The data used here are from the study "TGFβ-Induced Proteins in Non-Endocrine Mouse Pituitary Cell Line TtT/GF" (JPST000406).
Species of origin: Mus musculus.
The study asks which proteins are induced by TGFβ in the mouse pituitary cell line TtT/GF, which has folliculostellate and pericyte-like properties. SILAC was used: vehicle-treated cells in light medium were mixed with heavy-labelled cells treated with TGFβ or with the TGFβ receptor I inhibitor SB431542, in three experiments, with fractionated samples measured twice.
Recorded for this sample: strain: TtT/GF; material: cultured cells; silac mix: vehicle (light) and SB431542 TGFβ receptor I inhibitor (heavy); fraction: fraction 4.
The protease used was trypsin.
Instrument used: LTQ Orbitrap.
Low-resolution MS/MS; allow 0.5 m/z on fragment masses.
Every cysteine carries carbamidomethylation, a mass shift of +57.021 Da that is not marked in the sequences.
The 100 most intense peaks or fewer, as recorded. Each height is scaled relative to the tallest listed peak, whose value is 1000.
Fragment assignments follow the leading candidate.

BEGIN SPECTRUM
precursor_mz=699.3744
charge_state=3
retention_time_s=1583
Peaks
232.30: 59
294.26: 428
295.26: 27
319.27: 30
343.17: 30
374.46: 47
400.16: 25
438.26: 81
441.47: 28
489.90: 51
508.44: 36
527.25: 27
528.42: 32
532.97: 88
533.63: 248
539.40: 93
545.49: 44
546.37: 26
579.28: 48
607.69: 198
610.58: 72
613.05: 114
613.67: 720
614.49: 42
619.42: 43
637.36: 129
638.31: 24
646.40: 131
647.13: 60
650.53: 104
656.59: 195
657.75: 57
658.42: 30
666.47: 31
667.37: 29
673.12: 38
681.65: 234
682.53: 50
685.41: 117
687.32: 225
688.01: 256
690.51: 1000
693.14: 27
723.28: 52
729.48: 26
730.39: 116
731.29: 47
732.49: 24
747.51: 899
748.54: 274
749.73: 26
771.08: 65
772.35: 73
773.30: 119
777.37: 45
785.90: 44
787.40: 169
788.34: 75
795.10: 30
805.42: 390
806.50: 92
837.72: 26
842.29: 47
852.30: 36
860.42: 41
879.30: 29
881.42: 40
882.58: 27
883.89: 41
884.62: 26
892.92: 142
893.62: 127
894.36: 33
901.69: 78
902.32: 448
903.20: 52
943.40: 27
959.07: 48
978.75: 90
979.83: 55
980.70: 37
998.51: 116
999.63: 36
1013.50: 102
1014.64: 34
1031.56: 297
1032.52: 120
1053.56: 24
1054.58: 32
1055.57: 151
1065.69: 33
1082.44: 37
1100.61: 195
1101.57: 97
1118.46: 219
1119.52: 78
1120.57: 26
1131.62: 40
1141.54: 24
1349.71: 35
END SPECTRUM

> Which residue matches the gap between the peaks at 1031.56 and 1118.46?
Spacing 86.90 -> serine (S), residue mass 87.03.

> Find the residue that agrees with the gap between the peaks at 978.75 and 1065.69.
The difference is 86.94, which corresponds to serine (S), residue mass 87.03.

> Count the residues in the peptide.
19 residues.

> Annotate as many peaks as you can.
294.26: y2, 489.90: y9 2+, 533.63: y10 2+, 613.67: y17 3+, 637.36: b5, 638.31: b5 13C, 646.40: y12 2+, 656.59: y18 3+, 729.48: y7-H2O, 730.39: y14 2+ or y7-NH3, 747.51: y7, 748.54: y7 13C, 787.40: b7-H2O, 795.10: y15 2+, 805.42: b7, 806.50: b7 13C, 892.92: b17-H2O 2+, 902.32: b17 2+, 978.75: y9, 979.83: y9 13C, 1013.50: b9-H2O, 1014.64: b9-H2O 13C, 1031.56: b9, 1032.52: b9 13C, 1065.69: y10, 1100.61: b10-H2O, 1101.57: b10-H2O 13C, 1118.46: b10, 1119.52: b10 13C, 1349.71: b12

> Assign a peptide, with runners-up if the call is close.
EESR[Label:13C(6)]EPAPESPK[Label:13C(6)]PAGVEIR[Label:13C(6)]
Estimated probability: 0.99